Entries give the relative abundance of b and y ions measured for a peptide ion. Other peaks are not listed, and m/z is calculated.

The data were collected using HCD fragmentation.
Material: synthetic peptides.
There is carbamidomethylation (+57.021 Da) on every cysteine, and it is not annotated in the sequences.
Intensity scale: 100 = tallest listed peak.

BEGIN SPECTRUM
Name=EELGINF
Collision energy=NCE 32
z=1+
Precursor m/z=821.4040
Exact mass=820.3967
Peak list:
166.086; 8 <y1>
259.092; 96 <b2>
280.129; 91 <y2>
372.177; 32 <b3>
393.213; 8 <y3>
429.198; 100 <b4>
450.235; 5 <y4>
542.282; 16 <b5>
563.319; 9 <y5>
656.325; 4 <b6>
END SPECTRUM

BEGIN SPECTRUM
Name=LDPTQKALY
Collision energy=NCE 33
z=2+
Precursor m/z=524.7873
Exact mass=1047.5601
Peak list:
182.081; 36 <y1>
229.118; 22 <b2>
295.165; 6 <y2>
311.682; 2 <y5++>
362.205; 1 <y6++>
377.708; 2 <b7++>
410.732; 100 <y7++>
468.245; 2 <y8++>
494.297; 9 <y4>
622.356; 15 <y5>
723.404; 21 <y6>
754.409; 12 <b7>
820.456; 24 <y7>
867.493; 4 <b8>
935.483; 2 <y8>
END SPECTRUM

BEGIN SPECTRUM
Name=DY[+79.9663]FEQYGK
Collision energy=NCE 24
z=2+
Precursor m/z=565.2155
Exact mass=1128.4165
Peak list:
147.113; 9 <y1>
204.134; 38 <y2>
359.064; 93 <b2>
367.198; 44 <y3>
386.187; 2 <y6++>
495.256; 29 <y4>
506.132; 22 <b3>
507.702; 3 <y7++>
624.299; 37 <y5>
635.175; 16 <b4>
763.233; 9 <b5>
771.367; 100 <y6>
926.297; 8 <b6>
983.318; 2 <b7>
1014.397; 4 <y7>
END SPECTRUM

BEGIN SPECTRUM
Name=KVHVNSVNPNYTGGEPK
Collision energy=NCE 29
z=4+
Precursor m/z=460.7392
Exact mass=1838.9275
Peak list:
147.113; 7 <y1>
187.108; 4 <y3++>
228.171; 1 <b2>
244.166; 75 <y2>
289.674; 3 <b5++>
294.653; 5 <y6++>
333.190; 5 <b6++>
365.230; 7 <b3>
373.208; 1 <y3>
382.724; 14 <b7++>
418.219; 3 <b11+++>
430.230; 8 <y4>
439.746; 66 <b8++>
464.298; 6 <b4>
481.733; 10 <y9++>
487.251; 100 <y5>
545.294; 19 <b10++>
565.281; 1 <b16+++>
578.341; 3 <b5>
588.299; 59 <y6>
626.825; 4 <b11++>
665.373; 8 <b6>
734.371; 2 <b14++>
751.362; 27 <y7>
764.441; 12 <b7>
865.405; 3 <y8>
878.484; 26 <b8>
END SPECTRUM

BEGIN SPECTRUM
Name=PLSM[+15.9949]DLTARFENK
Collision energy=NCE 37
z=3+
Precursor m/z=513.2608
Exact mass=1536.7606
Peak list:
147.113; 44 <y1>
211.144; 60 <b2>
261.156; 63 <y2>
298.176; 16 <b3>
390.198; 3 <y3>
433.230; 3 <y7++>
445.212; 4 <b4>
489.772; 25 <y8++>
501.258; 8 <b9++>
537.267; 11 <y4>
547.285; 15 <y9++>
560.238; 35 <b5>
620.803; 10 <y10++>
639.313; 4 <b11++>
664.319; 35 <y11++>
693.368; 13 <y5>
720.861; 8 <y12++>
764.405; 43 <y6>
865.453; 100 <y7>
978.537; 40 <y8>
1093.564; 61 <y9>
END SPECTRUM

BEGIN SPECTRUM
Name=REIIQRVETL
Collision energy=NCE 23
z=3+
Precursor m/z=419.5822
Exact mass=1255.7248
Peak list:
132.102; 27 <y1>
233.150; 9 <y2>
286.151; 1 <b2>
398.743; 7 <b6++>
399.235; 17 <b3>
448.277; 5 <b7++>
512.319; 4 <b4>
512.799; 56 <b8++>
563.322; 100 <b9++>
617.362; 3 <y5>
745.420; 7 <y6>
END SPECTRUM